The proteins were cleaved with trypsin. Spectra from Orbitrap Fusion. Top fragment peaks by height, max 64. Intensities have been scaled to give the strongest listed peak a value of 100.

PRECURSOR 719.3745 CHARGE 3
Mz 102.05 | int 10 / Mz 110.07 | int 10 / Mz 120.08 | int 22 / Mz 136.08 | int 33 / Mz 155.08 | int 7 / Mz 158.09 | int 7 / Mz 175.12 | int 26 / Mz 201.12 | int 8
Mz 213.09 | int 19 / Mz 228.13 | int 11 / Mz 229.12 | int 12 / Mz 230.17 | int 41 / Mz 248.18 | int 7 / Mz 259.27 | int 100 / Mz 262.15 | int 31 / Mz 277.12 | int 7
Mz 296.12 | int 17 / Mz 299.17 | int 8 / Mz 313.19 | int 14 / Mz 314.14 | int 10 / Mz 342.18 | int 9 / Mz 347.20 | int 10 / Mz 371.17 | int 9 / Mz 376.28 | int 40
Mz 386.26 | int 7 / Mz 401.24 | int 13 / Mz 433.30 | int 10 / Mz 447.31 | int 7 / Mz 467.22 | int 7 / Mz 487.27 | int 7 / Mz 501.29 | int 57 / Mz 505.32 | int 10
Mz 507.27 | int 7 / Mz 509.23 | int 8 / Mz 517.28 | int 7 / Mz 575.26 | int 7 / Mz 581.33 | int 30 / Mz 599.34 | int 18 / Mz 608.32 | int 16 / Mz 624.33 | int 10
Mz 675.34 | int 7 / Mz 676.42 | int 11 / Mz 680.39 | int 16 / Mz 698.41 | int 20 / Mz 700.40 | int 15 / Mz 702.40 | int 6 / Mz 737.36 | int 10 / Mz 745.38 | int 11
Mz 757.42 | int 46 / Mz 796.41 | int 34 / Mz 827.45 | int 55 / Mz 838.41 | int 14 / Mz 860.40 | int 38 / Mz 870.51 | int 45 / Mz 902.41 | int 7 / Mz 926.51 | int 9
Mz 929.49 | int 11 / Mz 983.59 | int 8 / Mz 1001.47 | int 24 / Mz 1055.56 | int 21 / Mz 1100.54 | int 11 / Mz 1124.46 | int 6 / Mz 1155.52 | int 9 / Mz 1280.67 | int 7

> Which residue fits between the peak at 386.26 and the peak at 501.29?
Measured gap 115.03 versus residue mass 115.03: a match to aspartate (D).

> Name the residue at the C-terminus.
R, that is, arginine.

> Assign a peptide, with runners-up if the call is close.
(tmt)-VGDPM(ox)DPDTIIGPLIN(deam)SR
Match probability: 90%
Other possibilities: none

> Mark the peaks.
175.12	y_1+
262.15	y_2+
700.40	y_6+
757.42	y_7+
870.51	y_8+
983.59	y_9+
386.26	b_2+
501.29	b_3+
745.38	b_5+
860.40	b_6+
158.09	y_1-NH3+
796.41	b_6-CH4SO+
1155.52	b_9-H2O+
296.12	internal-PDT-H2O
314.14	internal-PDT
230.17	intact tag
Probable second peptide in the scan: (tmt)-GNPTVEVEVYTETGAFGR, charge 3, m/z 719.03; its peaks: b_2+ 401.24, y_5+ 507.27, b_4+ 599.34, y_6+ 608.32, b_5+ 698.41, y_7+ 737.36, b_6+ 827.45, y_8+ 838.41, b_7+ 926.51, y_9+ 1001.47, b_8+ 1055.56, y_10+ 1100.54